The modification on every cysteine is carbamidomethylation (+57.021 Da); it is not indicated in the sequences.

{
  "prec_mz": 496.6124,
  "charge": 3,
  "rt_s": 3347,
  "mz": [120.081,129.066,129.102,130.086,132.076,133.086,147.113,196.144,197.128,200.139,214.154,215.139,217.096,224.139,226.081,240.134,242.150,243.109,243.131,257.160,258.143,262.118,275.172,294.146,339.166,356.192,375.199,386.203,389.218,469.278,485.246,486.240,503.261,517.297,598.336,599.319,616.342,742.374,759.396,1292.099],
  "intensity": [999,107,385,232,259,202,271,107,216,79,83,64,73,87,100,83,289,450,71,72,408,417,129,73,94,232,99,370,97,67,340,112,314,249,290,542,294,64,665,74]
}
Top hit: QLFNLINQLEQK 99%
Mods: none; Mass error: +0.7 ppm; Backbone bonds with an ion: 8 of 11; Observed mass: 1486.815 Da
Identified fragments: {"120.08": "Imm-F", "759.40": "y6", "599.32": "b5-NH3", "243.11": "internal NQ", "262.12": "internal FN", "258.14": "y2-NH3", "129.10": "y1-H2O", "386.20": "y3-H2O", "485.25": "b4-H2O", "503.26": "b4", "616.34": "b5", "598.34": "b5-H2O", "242.15": "b2", "147.11": "y1", "517.30": "y4", "130.09": "y1-NH3", "356.19": "internal INQ", "275.17": "y2", "486.24": "b4-NH3", "375.20": "internal LFN", "389.22": "b3", "224.14": "b2-H2O", "214.15": "a2", "257.16": "y2-H2O", "243.13": "internal LE", "469.28": "internal LINQ", "742.37": "y6-NH3", "215.14": "internal LE-CO"}

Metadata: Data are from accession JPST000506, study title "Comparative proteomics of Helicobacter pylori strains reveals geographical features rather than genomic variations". Experimental condition: organism: Helicobacter pylori. Protein digestion was performed with trypsin.